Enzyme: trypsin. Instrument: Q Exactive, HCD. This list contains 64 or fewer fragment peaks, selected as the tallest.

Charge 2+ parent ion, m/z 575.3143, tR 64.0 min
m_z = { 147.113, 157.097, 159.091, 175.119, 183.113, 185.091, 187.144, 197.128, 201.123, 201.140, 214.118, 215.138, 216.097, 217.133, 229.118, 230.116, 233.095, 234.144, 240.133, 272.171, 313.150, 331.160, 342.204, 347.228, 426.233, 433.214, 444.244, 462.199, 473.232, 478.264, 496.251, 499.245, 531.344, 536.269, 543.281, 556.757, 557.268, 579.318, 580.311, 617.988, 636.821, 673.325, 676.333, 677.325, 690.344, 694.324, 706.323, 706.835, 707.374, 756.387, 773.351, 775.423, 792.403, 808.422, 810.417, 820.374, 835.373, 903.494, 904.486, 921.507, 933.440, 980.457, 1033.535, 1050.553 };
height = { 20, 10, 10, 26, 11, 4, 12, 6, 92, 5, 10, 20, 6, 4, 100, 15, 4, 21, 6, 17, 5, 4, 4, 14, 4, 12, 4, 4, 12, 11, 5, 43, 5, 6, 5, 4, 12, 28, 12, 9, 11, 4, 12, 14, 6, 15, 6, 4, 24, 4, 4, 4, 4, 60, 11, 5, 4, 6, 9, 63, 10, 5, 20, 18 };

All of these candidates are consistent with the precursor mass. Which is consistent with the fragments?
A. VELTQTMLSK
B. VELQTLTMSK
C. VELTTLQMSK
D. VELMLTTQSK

Answer: A

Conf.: near certain
Peak identities: 147.113 y1 | 187.144 int. LT-CO | 197.128 int. LT-H2O | 201.123 a2 | 215.138 int. LT | 229.118 b2 | 233.095 int. TM | 234.144 y2 | 313.150 int. TQT-H2O | 331.160 int. TQT | 342.204 b3 | 347.228 y3 | 433.214 int. TMLS | 444.244 int. LTQT | 462.199 int. TQTM | 478.264 y4 | 579.318 y5 | 690.344 y6-NH3 | 707.374 y6 | 808.422 y7 | 903.494 y8-H2O | 904.486 y8-NH3 | 921.507 y8 | 1050.553 y9